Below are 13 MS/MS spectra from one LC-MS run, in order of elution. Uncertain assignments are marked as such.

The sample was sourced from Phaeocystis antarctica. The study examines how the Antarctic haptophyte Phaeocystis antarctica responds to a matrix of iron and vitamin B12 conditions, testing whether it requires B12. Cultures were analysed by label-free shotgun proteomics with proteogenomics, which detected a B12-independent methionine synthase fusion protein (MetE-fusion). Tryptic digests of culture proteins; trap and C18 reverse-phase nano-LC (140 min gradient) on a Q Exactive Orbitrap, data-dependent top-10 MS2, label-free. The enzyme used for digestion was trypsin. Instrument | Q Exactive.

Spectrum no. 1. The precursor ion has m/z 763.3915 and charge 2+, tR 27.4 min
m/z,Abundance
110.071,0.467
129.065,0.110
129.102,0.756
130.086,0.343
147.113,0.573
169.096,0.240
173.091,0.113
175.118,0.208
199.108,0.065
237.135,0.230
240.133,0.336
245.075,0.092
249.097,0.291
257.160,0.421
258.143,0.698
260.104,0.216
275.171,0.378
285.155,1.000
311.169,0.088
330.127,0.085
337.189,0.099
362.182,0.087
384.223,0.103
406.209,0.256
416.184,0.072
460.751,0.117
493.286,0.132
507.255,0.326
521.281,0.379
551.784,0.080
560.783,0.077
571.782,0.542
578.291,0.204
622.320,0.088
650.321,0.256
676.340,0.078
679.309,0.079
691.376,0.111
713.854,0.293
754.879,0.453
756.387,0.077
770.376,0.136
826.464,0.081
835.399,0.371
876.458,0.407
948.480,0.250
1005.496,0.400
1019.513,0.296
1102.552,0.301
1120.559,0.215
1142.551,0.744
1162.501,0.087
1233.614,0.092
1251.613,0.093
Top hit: VGQVHEGQLATMQK
Estimated probability: 0.99
Alternative assignments: nothing close
Molecular formula: C64H108N20O21S | Matched intensity: 83% | Bond coverage: 11 of 13
Annotation: y1 at 147.113; y2 at 275.171; y3 at 406.209; y4 at 507.255; y5 at 578.291; y6 at 691.376; y8 at 876.458; y9 at 1005.496; y10 at 1142.551; y10 2+ at 571.782; y13 2+ at 713.854; b3 at 285.155; b4 at 384.223; b5 at 521.281; b6 at 650.321; b8 at 835.399; b9 at 948.480; b10 at 1019.513; b11 at 1120.559; b11 2+ at 560.783; b12 at 1251.613; y1-NH3 at 130.086; y2-NH3 at 258.143; y12-H2O 2+ at 676.340; b11-H2O at 1102.552; b11-H2O 2+ at 551.784; b12-H2O at 1233.614; a2 at 129.102; a3 at 257.160; a5 at 493.286; parent-NH3 2+ at 754.879; internal-AT at 173.091; internal-VH at 237.135; internal-MQ at 260.104; immonium H at 110.071

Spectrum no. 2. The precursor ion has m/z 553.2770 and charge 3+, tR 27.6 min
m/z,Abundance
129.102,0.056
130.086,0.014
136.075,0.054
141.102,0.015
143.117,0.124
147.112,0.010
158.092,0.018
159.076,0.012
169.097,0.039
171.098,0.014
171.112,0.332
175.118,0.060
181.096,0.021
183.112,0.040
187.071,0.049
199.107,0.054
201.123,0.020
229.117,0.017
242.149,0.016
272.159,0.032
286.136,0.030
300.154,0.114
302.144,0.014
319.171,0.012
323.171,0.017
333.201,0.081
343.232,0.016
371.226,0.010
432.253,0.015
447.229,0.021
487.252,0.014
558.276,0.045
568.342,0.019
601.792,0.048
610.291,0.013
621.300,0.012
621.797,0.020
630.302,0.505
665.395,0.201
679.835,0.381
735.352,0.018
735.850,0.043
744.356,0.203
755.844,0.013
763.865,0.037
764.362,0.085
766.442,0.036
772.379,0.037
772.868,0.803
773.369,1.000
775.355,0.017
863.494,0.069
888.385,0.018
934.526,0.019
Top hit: unknown

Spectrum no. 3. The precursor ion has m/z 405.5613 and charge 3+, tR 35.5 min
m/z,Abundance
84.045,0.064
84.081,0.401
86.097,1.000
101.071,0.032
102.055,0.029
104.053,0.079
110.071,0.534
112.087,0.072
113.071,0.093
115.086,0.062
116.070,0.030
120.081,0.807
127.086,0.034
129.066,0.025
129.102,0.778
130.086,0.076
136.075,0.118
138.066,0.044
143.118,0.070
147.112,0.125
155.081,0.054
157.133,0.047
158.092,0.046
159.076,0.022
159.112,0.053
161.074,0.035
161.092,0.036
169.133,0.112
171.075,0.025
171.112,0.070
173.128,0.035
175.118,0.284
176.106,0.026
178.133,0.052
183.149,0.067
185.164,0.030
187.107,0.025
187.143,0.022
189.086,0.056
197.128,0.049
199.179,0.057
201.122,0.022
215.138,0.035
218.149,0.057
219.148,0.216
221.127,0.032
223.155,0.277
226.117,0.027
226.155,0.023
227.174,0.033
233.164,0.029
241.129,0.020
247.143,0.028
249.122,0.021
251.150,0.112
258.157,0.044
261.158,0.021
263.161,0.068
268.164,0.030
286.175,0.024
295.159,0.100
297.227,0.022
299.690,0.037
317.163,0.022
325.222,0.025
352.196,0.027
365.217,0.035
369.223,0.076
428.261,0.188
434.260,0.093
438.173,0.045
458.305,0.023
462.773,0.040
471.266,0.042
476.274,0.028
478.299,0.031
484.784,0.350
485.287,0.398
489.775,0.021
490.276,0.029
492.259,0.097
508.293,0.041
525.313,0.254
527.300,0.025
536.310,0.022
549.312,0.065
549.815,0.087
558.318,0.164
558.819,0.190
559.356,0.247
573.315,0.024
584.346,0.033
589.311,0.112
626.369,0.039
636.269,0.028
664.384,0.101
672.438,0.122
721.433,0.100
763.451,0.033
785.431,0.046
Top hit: LGMKPVPGIM[Oxidation]R
Estimated probability: 0.99
Alternative assignments: nothing close
Molecular formula: C53H95N15O13S2 | Matched intensity: 30% | Bond coverage: 6 of 10
Annotation: y1 at 175.118; y4 at 492.259; y5 at 589.311; y5 2+ at 295.159; y7 at 785.431; b2 at 171.112; b5 at 527.300; b6 at 626.369; y1-NH3 at 158.092; y2-CH4SO at 258.157; y4-CH4SO at 428.261; y5-CH4SO at 525.313; y5-CH4SO 2+ at 263.161; y7-CH4SO at 721.433; a2 at 143.118; immonium K-NH3 at 84.081; immonium L/I at 86.097; immonium M at 104.053; immonium R-NH3 at 112.087

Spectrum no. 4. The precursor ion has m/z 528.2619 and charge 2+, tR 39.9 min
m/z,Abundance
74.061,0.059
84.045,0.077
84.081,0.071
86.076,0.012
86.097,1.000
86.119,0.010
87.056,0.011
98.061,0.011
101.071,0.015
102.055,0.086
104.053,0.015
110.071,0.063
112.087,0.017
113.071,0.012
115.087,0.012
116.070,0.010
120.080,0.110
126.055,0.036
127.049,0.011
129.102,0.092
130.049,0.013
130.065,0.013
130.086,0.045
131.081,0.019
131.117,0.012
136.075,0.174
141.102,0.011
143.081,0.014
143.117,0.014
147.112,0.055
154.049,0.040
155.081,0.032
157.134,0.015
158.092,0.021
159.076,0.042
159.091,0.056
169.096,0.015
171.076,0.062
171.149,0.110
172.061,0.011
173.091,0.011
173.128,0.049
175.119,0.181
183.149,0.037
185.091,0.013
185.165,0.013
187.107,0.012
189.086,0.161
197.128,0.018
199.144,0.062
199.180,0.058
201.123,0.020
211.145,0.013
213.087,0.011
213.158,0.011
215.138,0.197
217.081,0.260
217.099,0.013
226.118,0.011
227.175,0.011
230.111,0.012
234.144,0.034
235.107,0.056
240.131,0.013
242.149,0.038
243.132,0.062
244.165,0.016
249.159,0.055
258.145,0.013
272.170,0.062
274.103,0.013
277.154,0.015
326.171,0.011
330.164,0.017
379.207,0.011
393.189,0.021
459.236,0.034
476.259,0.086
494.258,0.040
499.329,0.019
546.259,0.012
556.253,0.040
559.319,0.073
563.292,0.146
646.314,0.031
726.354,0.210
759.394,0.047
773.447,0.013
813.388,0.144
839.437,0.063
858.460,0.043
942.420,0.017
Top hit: unidentified

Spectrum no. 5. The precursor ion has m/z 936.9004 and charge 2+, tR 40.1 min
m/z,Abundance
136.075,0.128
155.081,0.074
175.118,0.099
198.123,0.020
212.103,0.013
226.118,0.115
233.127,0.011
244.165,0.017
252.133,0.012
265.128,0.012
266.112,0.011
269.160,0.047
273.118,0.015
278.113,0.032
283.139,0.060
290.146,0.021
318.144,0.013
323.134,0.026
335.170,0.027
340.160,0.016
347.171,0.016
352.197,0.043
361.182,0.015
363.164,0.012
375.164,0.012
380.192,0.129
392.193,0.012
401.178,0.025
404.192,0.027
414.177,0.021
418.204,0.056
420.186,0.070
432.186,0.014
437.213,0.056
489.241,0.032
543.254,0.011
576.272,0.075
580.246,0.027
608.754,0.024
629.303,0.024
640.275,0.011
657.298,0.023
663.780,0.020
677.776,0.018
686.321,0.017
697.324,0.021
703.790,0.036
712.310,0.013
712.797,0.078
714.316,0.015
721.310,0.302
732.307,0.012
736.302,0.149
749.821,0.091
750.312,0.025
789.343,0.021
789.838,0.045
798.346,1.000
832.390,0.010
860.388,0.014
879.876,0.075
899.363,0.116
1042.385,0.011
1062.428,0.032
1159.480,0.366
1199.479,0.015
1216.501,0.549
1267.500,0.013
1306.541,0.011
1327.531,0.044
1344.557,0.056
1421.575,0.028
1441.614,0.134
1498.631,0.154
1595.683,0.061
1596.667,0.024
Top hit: no peptide assigned

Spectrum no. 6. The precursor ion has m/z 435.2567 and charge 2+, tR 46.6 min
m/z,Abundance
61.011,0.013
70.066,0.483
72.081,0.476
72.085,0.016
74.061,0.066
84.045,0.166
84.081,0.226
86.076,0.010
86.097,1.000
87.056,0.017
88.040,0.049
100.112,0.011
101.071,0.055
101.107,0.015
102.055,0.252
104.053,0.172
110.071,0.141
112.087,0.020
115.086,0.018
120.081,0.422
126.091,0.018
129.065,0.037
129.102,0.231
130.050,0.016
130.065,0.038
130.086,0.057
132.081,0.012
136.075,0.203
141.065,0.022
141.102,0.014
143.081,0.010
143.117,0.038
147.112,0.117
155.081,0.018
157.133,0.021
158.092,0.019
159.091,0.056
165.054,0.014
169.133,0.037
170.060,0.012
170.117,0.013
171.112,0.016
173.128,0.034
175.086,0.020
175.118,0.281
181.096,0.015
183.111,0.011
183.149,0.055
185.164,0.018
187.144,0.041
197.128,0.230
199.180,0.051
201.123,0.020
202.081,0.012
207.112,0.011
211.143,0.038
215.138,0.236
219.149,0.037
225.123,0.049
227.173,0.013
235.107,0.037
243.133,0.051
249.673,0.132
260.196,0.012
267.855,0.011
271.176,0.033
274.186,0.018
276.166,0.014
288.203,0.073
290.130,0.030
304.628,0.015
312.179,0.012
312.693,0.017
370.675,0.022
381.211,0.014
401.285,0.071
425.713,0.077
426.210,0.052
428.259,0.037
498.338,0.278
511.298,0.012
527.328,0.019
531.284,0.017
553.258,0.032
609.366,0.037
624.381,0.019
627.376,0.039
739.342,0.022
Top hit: ELEPLLR
Estimated probability: 0.80
Alternative assignments: nothing close
Annotation: y1 at 175.118; y2 at 288.203; y3 at 401.285; y4 at 498.338; y4 2+ at 249.673; y5 at 627.376; b2 at 243.133; y1-NH3 at 158.092; y2-NH3 at 271.176; y5-H2O at 609.366; b2-H2O at 225.123; a1 at 102.055; a2 at 215.138; internal-PL-CO at 183.149; internal-LL-CO at 199.180; internal-PL at 211.143; internal-LL at 227.173; immonium P at 70.066; immonium E-H2O at 84.045; immonium L/I at 86.097; immonium R-NH3 at 112.087

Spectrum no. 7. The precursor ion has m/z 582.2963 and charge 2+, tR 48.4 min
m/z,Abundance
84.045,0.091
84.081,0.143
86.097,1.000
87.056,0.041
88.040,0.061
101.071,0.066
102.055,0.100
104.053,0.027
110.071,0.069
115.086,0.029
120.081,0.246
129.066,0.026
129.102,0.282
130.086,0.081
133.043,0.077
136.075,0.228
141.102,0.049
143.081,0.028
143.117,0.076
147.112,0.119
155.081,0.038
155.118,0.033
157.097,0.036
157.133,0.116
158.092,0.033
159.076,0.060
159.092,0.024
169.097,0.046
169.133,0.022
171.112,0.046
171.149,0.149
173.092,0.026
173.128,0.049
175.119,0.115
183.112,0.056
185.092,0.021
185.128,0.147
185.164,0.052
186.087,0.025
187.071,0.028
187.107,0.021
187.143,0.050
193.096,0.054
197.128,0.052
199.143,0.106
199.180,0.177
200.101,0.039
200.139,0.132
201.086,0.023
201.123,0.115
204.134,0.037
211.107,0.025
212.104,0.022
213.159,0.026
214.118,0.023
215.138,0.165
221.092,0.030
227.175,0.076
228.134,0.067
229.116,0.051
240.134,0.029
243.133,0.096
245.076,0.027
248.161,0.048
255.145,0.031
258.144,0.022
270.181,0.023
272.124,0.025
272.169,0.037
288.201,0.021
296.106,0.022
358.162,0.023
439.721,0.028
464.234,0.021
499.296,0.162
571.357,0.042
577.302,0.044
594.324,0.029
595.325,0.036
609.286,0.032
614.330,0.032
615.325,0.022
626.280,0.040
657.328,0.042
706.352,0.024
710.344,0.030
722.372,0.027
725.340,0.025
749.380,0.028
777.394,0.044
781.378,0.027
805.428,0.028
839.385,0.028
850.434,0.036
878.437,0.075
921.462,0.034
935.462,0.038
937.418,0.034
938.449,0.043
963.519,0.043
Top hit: LLC[Carbamidomethyl]YDPNLR
Estimated probability: 0.85
Alternative assignments: nothing close
Molecular formula: C51H82N14O15S | Matched intensity: 31% | Bond coverage: 6 of 8
Annotation: y1 at 175.119; y2 at 288.201; y4 at 499.296; y5 at 614.330; y6 at 777.394; y7 at 937.418; b2 at 227.175; y1-NH3 at 158.092; a2 at 199.180; immonium L/I at 86.097; immonium N at 87.056; immonium D at 88.040; immonium C(cam) at 133.043; immonium Y at 136.075

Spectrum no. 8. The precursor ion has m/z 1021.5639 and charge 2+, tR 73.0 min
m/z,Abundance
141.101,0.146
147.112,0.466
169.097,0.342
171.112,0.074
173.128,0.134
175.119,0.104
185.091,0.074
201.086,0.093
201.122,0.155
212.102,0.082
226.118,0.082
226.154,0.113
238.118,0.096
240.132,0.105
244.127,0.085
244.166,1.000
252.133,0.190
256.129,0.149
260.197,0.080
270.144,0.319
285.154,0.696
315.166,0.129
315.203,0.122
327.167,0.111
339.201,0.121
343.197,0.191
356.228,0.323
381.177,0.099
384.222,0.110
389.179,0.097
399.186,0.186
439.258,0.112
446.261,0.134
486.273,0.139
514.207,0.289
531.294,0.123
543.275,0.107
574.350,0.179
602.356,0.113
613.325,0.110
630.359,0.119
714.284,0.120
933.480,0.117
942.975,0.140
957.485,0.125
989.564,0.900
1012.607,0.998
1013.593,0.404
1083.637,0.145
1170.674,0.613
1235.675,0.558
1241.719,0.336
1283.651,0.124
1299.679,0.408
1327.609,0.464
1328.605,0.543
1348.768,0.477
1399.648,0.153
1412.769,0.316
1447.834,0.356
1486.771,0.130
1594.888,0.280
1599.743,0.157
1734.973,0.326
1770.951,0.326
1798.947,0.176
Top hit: LGNVFVIGQGNRPM[Oxidation]VSLPK
Estimated probability: 0.90
Alternative assignments: nothing close
Molecular formula: C91H152N26O25S | Matched intensity: 41% | Bond coverage: 8 of 18
Annotation: y1 at 147.112; y2 at 244.166; y12 at 1299.679; y13 at 1412.769; b2 at 171.112; b3 at 285.154; b4 at 384.222; b5 at 531.294; b6 at 630.359; b17 at 1798.947; y2-H2O at 226.154; y12-CH4SO at 1235.675; y13-CH4SO at 1348.768; y14-CH4SO at 1447.834; b6-NH3 at 613.325; a4 at 356.228; a17 at 1770.951; parent-CH4SO 2+ at 989.564

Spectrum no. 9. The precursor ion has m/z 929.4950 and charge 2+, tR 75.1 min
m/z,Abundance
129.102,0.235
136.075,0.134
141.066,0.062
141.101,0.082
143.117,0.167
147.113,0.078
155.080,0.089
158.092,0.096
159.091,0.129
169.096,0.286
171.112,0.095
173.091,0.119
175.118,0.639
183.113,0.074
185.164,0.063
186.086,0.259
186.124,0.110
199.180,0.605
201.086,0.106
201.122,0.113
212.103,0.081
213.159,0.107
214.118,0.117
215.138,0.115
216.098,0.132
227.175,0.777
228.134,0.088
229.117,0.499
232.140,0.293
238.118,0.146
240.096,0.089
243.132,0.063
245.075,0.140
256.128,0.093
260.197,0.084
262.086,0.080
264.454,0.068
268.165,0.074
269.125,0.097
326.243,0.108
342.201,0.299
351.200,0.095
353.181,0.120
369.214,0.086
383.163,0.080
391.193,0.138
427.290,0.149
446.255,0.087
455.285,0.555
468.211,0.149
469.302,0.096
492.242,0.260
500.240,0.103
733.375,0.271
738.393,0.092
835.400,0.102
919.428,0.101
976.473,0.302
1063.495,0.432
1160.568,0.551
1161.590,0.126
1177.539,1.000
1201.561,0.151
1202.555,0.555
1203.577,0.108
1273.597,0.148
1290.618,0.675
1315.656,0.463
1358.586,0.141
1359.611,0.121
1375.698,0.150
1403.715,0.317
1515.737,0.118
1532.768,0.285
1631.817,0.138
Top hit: unidentified

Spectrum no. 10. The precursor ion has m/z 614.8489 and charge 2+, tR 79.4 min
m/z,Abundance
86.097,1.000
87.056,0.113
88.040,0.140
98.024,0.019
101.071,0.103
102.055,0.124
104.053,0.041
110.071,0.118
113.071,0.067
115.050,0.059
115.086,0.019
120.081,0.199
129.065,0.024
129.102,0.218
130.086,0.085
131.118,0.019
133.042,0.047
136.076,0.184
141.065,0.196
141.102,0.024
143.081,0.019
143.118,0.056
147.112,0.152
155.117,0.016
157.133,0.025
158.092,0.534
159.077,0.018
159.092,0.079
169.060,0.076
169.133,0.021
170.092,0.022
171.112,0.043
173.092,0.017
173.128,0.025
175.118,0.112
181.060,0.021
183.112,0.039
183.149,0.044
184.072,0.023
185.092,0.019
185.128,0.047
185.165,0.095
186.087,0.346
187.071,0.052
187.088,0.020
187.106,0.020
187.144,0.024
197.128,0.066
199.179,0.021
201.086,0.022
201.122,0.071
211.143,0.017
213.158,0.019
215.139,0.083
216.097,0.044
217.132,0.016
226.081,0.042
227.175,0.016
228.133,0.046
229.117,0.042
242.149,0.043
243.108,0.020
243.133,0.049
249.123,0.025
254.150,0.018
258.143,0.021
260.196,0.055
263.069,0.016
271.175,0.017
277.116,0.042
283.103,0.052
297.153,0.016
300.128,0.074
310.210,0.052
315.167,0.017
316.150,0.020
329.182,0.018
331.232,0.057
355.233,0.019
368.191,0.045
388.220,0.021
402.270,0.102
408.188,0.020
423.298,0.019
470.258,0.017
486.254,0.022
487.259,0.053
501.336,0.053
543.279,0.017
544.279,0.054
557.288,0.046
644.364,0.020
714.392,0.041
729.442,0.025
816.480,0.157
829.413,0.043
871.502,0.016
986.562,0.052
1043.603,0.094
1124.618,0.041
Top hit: unidentified

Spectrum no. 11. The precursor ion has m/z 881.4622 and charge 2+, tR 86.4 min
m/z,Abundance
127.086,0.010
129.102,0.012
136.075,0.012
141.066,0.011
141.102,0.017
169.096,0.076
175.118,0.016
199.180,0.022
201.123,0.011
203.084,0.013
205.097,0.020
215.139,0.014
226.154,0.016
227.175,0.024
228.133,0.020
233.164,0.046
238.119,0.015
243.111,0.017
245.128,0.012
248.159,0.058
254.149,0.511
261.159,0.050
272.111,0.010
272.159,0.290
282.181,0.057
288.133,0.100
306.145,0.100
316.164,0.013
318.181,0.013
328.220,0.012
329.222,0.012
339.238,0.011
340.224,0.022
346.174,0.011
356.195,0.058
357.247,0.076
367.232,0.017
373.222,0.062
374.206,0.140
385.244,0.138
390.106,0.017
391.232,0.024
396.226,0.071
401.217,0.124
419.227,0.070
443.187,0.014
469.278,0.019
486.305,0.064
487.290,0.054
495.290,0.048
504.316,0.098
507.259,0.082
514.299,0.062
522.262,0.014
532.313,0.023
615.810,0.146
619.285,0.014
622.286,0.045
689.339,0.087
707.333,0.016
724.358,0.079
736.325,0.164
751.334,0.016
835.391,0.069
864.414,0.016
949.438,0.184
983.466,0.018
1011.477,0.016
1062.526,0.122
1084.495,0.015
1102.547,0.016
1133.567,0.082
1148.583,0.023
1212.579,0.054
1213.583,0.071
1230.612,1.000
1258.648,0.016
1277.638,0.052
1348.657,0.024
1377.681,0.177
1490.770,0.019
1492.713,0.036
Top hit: no reliable match

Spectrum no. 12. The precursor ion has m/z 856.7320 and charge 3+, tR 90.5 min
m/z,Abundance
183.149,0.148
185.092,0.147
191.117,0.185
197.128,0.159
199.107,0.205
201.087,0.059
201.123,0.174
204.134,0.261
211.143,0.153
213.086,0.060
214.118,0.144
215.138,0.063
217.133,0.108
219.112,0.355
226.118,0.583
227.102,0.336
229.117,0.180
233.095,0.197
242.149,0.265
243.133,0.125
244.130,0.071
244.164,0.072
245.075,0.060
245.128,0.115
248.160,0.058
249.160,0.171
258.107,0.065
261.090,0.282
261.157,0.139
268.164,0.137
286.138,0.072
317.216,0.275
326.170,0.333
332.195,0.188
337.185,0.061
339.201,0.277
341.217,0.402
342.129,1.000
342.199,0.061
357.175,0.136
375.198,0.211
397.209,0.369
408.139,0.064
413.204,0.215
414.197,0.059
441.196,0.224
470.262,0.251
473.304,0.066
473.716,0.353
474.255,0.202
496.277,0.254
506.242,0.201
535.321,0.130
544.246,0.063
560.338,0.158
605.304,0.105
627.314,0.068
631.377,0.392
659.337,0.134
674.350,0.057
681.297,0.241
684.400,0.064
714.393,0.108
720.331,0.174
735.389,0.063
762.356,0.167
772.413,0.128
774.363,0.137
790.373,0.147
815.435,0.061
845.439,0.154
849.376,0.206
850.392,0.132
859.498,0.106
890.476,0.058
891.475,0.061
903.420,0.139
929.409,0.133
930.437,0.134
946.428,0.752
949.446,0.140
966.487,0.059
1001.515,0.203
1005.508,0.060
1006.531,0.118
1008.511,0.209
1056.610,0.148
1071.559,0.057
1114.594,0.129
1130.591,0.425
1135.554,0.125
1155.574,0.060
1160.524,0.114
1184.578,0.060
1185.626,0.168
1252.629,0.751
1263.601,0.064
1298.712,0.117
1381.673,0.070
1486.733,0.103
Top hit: EMYPQLPVAEM[Oxidation]GAEM[Oxidation]DIASGVLGK
Estimated probability: 0.90
Alternative assignments: nothing close
Molecular formula: C110H178N26O38S3 | Matched intensity: 13% | Bond coverage: 11 of 23
Annotation: y2 at 204.134; y3 at 317.216; y5 at 473.304; y6 at 560.338; y7 at 631.377; y9 at 859.498; y10 at 1006.531; y11 at 1135.554; y13 at 1263.601; b2 at 261.090; b6 at 762.356; y11-CH4SO at 1071.559; a2 at 233.095

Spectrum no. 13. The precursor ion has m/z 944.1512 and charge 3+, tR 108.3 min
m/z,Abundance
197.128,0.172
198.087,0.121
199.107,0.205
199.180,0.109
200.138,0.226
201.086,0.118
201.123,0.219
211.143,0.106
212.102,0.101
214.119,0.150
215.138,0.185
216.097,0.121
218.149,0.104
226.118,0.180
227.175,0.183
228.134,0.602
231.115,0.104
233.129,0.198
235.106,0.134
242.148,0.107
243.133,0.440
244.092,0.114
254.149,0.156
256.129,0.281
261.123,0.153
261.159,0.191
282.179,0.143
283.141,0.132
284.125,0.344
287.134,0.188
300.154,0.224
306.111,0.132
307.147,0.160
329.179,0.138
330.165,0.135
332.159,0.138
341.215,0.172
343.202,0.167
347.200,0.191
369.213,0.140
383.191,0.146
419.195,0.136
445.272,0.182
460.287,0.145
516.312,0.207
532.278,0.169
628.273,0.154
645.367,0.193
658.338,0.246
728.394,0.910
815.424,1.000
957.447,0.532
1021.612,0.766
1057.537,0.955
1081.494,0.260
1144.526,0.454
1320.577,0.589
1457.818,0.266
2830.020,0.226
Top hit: ITGM[Oxidation]LLEMDNGELLNLLESPDALNAK
Estimated probability: 0.90
Alternative assignments: nothing close
Molecular formula: C121H204N30O43S2 | Matched intensity: 44% | Bond coverage: 11 of 25
Annotation: y2 at 218.149; y4 at 445.272; y5 at 516.312; y7 at 728.394; y8 at 815.424; y10 at 1057.537; b2 at 215.138; b4 at 419.195; b5 at 532.278; b6 at 645.367; b12 at 1320.577; y2-H2O at 200.138; y2-NH3 at 201.123; b2-H2O at 197.128; b3-H2O at 254.149; internal-PDA at 284.125; internal-GEL at 300.154; internal-TGM[Oxidation] at 306.111; internal-LES at 330.165; internal-LLN at 341.215